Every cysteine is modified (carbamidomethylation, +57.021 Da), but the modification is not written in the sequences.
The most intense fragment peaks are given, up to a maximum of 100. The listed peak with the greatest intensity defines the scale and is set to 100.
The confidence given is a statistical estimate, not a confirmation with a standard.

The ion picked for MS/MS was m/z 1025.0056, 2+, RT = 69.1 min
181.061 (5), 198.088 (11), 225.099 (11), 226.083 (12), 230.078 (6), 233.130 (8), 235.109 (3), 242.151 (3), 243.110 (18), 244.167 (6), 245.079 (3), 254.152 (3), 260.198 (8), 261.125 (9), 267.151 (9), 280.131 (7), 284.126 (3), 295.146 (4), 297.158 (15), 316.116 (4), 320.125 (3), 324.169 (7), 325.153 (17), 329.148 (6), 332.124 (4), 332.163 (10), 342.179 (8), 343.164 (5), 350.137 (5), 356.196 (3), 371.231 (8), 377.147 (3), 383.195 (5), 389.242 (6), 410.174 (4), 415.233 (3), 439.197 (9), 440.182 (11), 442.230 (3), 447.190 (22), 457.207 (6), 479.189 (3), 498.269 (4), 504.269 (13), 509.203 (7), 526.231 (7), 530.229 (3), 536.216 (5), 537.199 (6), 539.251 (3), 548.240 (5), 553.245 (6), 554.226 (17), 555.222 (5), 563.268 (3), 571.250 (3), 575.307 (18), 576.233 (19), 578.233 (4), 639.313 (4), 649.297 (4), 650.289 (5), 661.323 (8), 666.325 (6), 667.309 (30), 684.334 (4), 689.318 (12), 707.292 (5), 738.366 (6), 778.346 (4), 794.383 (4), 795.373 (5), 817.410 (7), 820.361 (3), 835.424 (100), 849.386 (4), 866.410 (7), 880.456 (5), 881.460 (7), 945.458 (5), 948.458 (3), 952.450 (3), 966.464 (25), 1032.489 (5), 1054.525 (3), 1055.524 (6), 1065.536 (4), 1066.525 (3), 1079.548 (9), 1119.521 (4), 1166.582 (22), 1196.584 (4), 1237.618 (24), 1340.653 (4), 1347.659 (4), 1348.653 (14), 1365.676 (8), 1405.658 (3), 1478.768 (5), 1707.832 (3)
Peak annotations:
m/z 260.198: y2 +LK
m/z 389.242: y3 +E
m/z 504.269: y4 +D
m/z 575.307: y5 +A
m/z 738.366: y6 +Y
m/z 835.424: y7 +P
m/z 966.464: y8 +M
m/z 1079.548: y9 +L
m/z 1166.582: y10 +S
m/z 1237.618: y11 +A
m/z 1365.676: y12 +Q
m/z 1478.768: y13 +L
m/z 1707.832: y15 +DN
m/z 243.110: b2 +QN
m/z 342.179: b3 +V
m/z 457.207: b4 +D
m/z 571.250: b5 +N
m/z 684.334: b6 +L
m/z 371.231: y3-H2O
m/z 817.410: y7-H2O
m/z 948.458: y8-H2O
m/z 1347.659: y12-H2O
m/z 1348.653: y12-NH3
m/z 225.099: b2-H2O
m/z 226.083: b2-NH3
m/z 324.169: b3-H2O
m/z 325.153: b3-NH3
m/z 439.197: b4-H2O
m/z 440.182: b4-NH3
m/z 554.226: b5-NH3
m/z 666.325: b6-H2O
m/z 667.309: b6-NH3
m/z 794.383: b7-H2O
m/z 795.373: b7-NH3
m/z 866.410: b8-NH3
m/z 952.450: b9-H2O
m/z 1065.536: b10-H2O
m/z 1066.525: b10-NH3
m/z 1196.584: b11-H2O
m/z 230.078: int(DN)
m/z 233.130: int(PY-CO)
m/z 235.109: int(YA)
m/z 242.151: int(LQ)
m/z 245.079: int(DE)
m/z 261.125: int(PY)
m/z 316.116: int(ADE)
m/z 329.148: int(NVD)
m/z 332.163: int(SLM)
m/z 343.164: int(DNL)
m/z 350.137: int(YAD)
m/z 356.196: int(NLQ)
m/z 442.230: int(VDNL)
m/z 447.190: int(PYAD)
m/z 576.233: int(PYADE)
m/z 689.318: int(PYADEL)
Top hit: QNVDNLQASLMPYADELK
P(correct): 0.99
Precursor error: +4.0 ppm
Explained intensity: 72%
Backbone bonds with an ion: 15 of 17
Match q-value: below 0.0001
From protein: Apolipoprotein A-IV (APOA4, A0A6J2C0Z8)
Residues: 170-187
Species: Zalophus californianus
Stretches of unproven order: Q1-N2, L17-K18

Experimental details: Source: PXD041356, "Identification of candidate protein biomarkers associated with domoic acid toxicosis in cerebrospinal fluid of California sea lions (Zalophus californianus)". Sample species: Zalophus californianus. Sample conditions: material: cerebrospinal fluid; setting: stranded animals in rehabilitation, collected post-mortem. The proteins were cleaved with trypsin. Spectrometer: Orbitrap Fusion Lumos.